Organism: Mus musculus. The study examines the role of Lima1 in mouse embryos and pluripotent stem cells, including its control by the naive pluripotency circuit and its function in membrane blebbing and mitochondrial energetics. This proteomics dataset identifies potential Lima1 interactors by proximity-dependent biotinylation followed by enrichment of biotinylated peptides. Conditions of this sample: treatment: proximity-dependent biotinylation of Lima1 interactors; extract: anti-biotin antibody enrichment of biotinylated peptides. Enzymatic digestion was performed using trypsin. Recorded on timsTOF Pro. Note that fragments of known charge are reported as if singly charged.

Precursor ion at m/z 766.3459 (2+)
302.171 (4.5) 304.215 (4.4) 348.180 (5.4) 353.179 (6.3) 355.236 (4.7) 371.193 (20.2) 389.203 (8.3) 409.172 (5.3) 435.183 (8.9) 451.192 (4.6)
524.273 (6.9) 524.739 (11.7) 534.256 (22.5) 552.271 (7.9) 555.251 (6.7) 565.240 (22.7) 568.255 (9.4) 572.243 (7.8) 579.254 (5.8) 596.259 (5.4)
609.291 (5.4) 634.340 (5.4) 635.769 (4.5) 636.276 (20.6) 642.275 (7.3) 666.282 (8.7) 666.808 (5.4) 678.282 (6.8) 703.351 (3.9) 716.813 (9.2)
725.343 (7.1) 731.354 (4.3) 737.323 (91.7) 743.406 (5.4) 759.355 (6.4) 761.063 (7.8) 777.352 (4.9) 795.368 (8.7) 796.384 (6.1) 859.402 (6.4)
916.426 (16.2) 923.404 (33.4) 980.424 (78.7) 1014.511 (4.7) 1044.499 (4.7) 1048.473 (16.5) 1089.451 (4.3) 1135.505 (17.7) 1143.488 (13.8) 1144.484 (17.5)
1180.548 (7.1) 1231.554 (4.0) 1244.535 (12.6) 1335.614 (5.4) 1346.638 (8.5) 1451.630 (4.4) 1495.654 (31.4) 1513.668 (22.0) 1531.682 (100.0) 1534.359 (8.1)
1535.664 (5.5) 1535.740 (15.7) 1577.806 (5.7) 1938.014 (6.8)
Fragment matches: 451.192 (y3 +M[+15.9949]ER), 565.240 (y4 +N), 636.276 (y5 +A), 737.323 (y6 +T), 923.404 (y7 +W), 980.424 (y8 +G), 1143.488 (y9 +Y), 572.243 (y9²⁺), 1244.535 (y10 +T), 666.282 (y11²⁺ +S), 716.813 (y12²⁺ +T), 389.203 (b4), 552.271 (b5 +Y), 609.291 (b6 +G), 795.368 (b7 +W), 859.402 (y7-CH4SO), 916.426 (y8-CH4SO), 371.193 (b4-H2O), 534.256 (b5-H2O), 777.352 (b7-H2O), 524.273 (a5), 1531.682 (p), 409.172 (internal STYG), 1144.484 (y9+i)
Proposed sequence: VTSTYGWTANM[+15.9949]ER
Probability: 99%
Other possibilities: none
Elemental formula: C65H98N18O23S
Matched intensity: 63%
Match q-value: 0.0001
Measured neutral mass: 1530.677 Da
Specificity: one end was not made by the enzyme
Stretches of unproven order: M11-R13